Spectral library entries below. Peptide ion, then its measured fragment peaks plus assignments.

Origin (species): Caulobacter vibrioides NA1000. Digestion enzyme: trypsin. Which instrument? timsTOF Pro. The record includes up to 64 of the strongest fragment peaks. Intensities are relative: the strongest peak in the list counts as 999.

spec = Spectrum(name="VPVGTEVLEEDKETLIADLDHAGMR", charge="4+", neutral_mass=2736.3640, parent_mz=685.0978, mass=[253.0868, 270.1070, 288.1216, 330.1620, 344.1809, 353.2157, 363.1794, 369.1813, 387.1837, 391.1941, 415.1794, 434.2134, 443.2456, 462.1364, 471.2386, 484.2392, 520.2260, 524.6050, 562.7077, 564.2761, 571.2758, 573.2781, 583.3028, 600.7626, 602.3060, 607.7891, 607.8192, 611.7503, 632.0602, 635.6046, 647.5697, 656.3359, 657.3395, 661.0824, 672.3741, 682.3761, 722.8632, 756.3787, 768.9167, 771.4042, 799.3855, 799.3883, 800.3876, 825.4420, 914.4164, 914.4456, 917.4165, 954.4707, 985.4509, 987.4456, 1011.5605, 1018.0000, 1073.5411, 1098.5436, 1142.5587, 1734.8641, 1805.9187, 1942.9248, 2036.9945, 2055.9973, 2442.1948, 2541.2544, 2638.3027, 2739.3633], h=[46, 52, 35, 33, 33, 50, 81, 53, 117, 60, 49, 64, 32, 33, 50, 43, 37, 71, 35, 57, 157, 65, 167, 39, 34, 38, 43, 36, 36, 34, 44, 32, 50, 113, 34, 78, 43, 39, 45, 34, 41, 117, 71, 34, 117, 38, 38, 45, 249, 61, 34, 39, 39, 113, 34, 168, 66, 165, 74, 238, 341, 219, 999, 265], annotation=["", "", "", "", "int(ETL)", "b4", "y3", "", "int(VGTE)", "y7-H2O^2", "int(ADLD)", "y4", "", "", "", "int(PVGTE)", "", "", "", "", "y5", "", "b6", "", "", "", "", "", "", "", "", "", "", "", "", "b7", "", "", "", "", "", "y7", "y7+i", "", "y8", "", "", "", "y9", "", "", "", "", "y10", "y20^2", "", "", "y17", "", "y18", "y22", "y23", "y24", ""])
Confidence: almost certain, 99%